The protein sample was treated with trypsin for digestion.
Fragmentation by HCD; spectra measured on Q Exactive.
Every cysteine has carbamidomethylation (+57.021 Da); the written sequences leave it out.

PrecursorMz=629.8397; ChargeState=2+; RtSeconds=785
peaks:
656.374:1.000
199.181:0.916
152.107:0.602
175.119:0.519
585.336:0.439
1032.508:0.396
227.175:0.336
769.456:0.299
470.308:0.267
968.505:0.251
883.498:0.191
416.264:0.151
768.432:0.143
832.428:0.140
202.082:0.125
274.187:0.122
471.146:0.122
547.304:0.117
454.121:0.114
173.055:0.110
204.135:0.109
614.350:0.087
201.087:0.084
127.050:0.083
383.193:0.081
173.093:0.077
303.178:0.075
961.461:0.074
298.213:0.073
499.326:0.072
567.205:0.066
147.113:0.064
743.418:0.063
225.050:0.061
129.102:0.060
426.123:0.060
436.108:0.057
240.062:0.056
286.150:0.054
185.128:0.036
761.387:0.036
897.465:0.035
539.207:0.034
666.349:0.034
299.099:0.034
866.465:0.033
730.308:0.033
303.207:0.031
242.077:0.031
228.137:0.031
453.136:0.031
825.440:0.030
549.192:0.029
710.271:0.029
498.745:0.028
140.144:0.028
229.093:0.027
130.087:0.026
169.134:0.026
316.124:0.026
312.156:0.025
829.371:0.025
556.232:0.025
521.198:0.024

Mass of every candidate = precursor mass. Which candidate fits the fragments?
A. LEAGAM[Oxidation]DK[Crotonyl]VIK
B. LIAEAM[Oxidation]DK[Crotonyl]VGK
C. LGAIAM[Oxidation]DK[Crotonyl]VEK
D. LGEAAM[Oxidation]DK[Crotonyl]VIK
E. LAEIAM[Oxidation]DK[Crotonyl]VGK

B fits best.

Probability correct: 0.99
Identified fragments:
* 129.102 = y1-H2O
* 130.087 = y1-NH3
* 147.113 = y1
* 199.181 = a2
* 204.135 = y2
* 227.175 = b2
* 298.213 = b3
* 303.207 = y3
* 499.326 = y4
* 614.350 = y5
* 761.387 = y6
* 832.428 = y7
* 897.465 = y8-CH4SO
* 961.461 = y8
* 968.505 = y9-CH4SO
* 1032.508 = y9